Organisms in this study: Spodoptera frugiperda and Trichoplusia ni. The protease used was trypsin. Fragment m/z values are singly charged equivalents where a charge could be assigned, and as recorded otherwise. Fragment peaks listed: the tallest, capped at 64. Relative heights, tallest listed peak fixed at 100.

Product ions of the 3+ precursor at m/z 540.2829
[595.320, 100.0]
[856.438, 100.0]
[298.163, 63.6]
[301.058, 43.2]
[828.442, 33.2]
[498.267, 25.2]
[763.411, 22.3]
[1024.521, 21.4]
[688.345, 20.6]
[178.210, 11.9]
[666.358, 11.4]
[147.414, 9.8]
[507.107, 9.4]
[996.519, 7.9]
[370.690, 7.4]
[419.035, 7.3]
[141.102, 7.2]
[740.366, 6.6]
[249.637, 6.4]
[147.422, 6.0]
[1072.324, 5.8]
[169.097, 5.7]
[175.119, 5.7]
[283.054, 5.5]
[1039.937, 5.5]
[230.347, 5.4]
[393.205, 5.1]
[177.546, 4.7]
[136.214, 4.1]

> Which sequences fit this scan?
AYERPAPAPAPPPER
Est. probability: 0.99

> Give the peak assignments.
PA-CO internal at 141.102, PA internal at 169.097, y1+ at 175.119, y4++ at 249.637, y5++ at 298.163, b7++ at 393.205, y4+ at 498.267, y5+ at 595.320, y6+ at 666.358, b6+ at 688.345, y7+ at 763.411, a8+ at 828.442, b8+ at 856.438, b10+ at 1024.521

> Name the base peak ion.
m/z 595.320 is due to y5+, that is, the last 5 residues (PPPER), charge 1+.

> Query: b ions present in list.
b6, b7, b8 and b10.